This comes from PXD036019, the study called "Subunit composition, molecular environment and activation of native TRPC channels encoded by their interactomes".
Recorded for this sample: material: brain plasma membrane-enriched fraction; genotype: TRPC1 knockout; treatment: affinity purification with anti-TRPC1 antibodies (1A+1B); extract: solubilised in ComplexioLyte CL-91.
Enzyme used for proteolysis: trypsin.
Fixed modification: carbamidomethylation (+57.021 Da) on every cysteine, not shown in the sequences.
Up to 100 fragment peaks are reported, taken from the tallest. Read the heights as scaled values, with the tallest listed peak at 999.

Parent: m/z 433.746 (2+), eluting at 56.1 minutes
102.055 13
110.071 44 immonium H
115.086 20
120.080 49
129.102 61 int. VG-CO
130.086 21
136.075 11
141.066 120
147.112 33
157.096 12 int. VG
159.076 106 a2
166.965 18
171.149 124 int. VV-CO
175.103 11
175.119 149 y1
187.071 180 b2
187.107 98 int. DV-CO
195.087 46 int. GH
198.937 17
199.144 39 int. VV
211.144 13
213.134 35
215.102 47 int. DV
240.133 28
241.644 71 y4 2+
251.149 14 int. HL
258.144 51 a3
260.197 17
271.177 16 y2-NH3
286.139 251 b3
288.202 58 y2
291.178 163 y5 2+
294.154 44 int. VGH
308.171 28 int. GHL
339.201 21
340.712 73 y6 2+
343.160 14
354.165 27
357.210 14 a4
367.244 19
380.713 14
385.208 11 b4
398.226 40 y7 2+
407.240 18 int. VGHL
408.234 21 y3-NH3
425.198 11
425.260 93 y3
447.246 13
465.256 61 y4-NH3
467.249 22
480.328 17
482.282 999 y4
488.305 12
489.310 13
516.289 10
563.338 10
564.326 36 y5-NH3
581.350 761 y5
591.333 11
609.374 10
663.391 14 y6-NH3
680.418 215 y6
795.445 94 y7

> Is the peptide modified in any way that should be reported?
The answer is no.

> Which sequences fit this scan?
ADVVGHLR
Match confidence: 99%
Alternative assignments: none

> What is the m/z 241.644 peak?
Identity of m/z 241.644: y4 2+ - the last 4 residues (GHLR), charge 2+.

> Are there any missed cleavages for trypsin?
No.

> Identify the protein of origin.
Regulating synaptic membrane exocytosis protein 1 (Rims1, Q99NE5, Mus musculus), residues 479 to 486 (other genes whose proteins hold it: 1).